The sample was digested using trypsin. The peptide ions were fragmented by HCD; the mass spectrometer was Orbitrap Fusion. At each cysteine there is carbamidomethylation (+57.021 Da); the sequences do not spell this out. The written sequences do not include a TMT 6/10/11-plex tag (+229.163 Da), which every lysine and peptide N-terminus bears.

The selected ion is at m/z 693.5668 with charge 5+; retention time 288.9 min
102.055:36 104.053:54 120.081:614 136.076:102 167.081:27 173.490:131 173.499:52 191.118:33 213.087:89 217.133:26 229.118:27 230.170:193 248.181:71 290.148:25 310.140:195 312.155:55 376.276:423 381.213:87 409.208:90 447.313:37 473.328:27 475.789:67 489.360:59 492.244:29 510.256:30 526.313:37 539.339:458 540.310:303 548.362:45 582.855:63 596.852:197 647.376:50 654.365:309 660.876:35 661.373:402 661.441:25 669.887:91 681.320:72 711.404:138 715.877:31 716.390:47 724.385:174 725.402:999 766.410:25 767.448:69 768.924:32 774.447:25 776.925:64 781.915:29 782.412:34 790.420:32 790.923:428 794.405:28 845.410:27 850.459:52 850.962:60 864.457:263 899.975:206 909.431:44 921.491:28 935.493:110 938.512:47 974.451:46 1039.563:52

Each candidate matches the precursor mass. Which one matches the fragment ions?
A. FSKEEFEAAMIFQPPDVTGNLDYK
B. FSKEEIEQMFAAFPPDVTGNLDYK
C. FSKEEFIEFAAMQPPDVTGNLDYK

Answer B: FSKEEIEQMFAAFPPDVTGNLDYK.

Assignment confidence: 0.99
Matched peaks:
| m/z | ion |
|---|---|
| 725.402 | b(8)++ |
| 120.081 | imm. F |
| 539.339 | y(2)+ |
| 790.923 | b(9)++ |
| 376.276 | y(1)+ |
| 661.373 | b(7)++ |
| 654.365 | y(3)+ |
| 540.310 | b(5)++ |
| 864.457 | b(10)++ |
| 899.975 | b(11)++ |
| 596.852 | b(6)++ |
| 310.140 | int. PPD |
| 230.170 | cleaved tag |
| 724.385 | y(11)++ |
| 935.493 | b(12)++ |
| 136.076 | imm. Y |
| 409.208 | int. PPDV |
| 213.087 | int. PD |
| 767.448 | y(4)+ |
| 475.789 | b(4)++ |
| 312.155 | int. PDV |
| 104.053 | imm. M |
| 1039.563 | y(7)+ |
| 938.512 | y(6)+ |
| 716.390 | b(8)-H2O++ |
| 102.055 | imm. E |
| 782.412 | b(9)-NH3++ |
| 715.877 | y(11)-NH3++ |
| 510.256 | int. PPDVT |
| 781.915 | b(9)-H2O++ |
| 921.491 | y(6)-NH3+ |
| 229.118 | int. LD |
| 290.148 | int. FAA |